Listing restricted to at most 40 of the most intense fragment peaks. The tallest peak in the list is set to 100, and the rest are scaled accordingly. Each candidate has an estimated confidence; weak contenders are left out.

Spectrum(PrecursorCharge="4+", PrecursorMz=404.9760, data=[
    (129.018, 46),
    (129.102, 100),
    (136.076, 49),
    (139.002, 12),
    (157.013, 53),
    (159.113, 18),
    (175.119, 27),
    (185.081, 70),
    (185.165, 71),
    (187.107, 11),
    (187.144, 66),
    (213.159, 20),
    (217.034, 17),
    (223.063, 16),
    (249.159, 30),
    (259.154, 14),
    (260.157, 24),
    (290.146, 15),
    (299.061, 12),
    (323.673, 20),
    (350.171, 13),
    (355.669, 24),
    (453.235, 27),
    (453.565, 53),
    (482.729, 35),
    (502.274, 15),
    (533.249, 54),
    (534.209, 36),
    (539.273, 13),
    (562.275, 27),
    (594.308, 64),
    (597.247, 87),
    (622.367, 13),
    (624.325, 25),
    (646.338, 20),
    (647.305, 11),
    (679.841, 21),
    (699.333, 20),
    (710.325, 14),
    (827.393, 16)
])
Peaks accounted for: 175.119 [y1 +R] | 562.275 [y4 +C(cam)QV] | 699.333 [y5 +H] | 350.171 [y5^2] | 827.393 [y6 +Q] | 482.729 [y7^2 +H] | 539.273 [y8^2 +I] | 624.325 [y10^2 +GL] | 679.841 [y11-NH3^2]
ID: IKQGLIHQHC(cam)QVR [99%]
Modifications: carbamidomethylation on C10
Monoisotopic mass: 1615.8729 Da
Precursor error: +1.2 ppm
Share of listed intensity explained: 15%
Source protein: tRNA (32-2'-O)-methyltransferase regulator THADA (THADA, Q6YHU6)
Location: 626-638
Protein's organism: Homo sapiens

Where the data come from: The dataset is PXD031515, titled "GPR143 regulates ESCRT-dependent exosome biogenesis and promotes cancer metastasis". The sample was obtained from Homo sapiens. The mass spectrometer used for acquisition was Q Exactive.